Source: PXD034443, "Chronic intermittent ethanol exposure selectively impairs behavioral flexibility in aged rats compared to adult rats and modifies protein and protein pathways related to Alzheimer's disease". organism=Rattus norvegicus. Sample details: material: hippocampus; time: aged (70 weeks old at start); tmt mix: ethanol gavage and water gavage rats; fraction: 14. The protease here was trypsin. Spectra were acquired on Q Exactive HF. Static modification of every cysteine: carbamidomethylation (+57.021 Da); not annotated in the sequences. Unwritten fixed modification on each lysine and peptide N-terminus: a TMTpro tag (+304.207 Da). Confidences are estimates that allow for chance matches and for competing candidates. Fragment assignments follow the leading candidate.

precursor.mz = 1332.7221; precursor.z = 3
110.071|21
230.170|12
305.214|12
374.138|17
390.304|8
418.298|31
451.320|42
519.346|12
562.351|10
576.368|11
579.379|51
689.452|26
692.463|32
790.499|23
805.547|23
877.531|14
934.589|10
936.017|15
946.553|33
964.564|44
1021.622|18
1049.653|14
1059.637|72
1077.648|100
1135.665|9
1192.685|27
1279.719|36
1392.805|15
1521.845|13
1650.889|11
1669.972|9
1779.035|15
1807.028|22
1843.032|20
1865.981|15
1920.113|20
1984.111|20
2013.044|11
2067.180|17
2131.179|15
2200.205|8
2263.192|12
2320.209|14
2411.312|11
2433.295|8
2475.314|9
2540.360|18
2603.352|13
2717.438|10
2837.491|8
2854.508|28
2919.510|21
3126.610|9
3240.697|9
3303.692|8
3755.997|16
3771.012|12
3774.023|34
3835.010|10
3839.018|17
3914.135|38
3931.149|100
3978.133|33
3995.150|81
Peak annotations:
  110.071 Imm-H
  305.214 tag ion
  374.138 int PEM(ox)
  390.304 a1
  418.298 b1
  451.320 y1
  519.346 b2
  562.351 y2-NH3
  576.368 b3
  579.379 y2
  689.452 b4
  692.463 y3
  790.499 b5
  805.547 y4
  877.531 b6
  934.589 y5
  936.017 b15^2
  946.553 b7-H2O
  964.564 b7
  1021.622 y6
  1049.653 a8
  1059.637 b8-H2O
  1077.648 b8
  1135.665 y7
  1192.685 y8
  1279.719 y9
  1392.805 y10
  1521.845 y11
  1650.889 y12
  1669.972 b14-CH4SO
  1807.028 b15-CH4SO
  1865.981 y14
  1920.113 b16-CH4SO
  1984.111 b16
  2013.044 y15
  2067.180 b17-CH4SO
  2131.179 b17
  2200.205 b18-H2O
  2263.192 y17
  2320.209 y18
  2411.312 b20-CH4SO
  2433.295 y19
  2475.314 b20
  2540.360 b21-CH4SO
  2717.438 b22
  2919.510 y23
  3240.697 b28-CH4SO
Candidate: LTGLTSSIPEM(ox)ILGHLFSQEELSGNSELIQK, very strong
Molecular formula: C164[13C]14H293N39[15N]4O57S
Precursor error: +0.6 ppm
Matched intensity: 69%
Backbone bonds with an ion: 26 of 30
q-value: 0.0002
Species: Rattus norvegicus
Observed mass: 3995.144 Da
Order taken from the database: P9-I12, S18-Q19